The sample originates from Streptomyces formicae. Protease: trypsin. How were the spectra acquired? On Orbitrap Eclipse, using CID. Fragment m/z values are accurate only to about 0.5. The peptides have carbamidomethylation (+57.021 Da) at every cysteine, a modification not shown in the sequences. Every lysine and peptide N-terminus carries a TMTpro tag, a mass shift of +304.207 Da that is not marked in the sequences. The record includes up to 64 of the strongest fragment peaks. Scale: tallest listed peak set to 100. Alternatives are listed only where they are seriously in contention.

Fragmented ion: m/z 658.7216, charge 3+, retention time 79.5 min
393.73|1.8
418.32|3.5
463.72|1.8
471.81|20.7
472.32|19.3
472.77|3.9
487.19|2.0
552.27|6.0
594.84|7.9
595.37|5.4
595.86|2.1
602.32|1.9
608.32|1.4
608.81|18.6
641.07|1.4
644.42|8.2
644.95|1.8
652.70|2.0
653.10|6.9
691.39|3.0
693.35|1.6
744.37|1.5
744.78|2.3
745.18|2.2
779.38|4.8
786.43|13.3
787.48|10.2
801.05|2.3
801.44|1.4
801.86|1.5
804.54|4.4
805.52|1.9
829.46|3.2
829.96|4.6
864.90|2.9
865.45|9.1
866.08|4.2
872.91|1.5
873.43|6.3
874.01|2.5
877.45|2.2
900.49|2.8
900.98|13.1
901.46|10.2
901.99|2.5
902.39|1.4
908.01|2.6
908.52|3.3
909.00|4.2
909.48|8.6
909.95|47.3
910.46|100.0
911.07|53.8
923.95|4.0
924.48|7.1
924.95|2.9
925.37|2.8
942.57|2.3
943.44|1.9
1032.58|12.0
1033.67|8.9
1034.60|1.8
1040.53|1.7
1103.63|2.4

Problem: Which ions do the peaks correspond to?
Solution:
  487.19 y5
  786.43 y8
  942.57 y9
  471.81 y9²⁺
  418.32 b1
  691.39 b4
  804.54 b5
  1032.58 b7
  594.84 b8²⁺
  801.05 b12²⁺
  829.46 b13²⁺
  865.45 b14²⁺
  900.98 b15²⁺
  805.52 b5 iso1
  1033.67 b7 iso1

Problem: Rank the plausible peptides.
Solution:
  LTATLLDRPAMLGAAR - almost certain

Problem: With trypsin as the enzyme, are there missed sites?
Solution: Zero missed sites.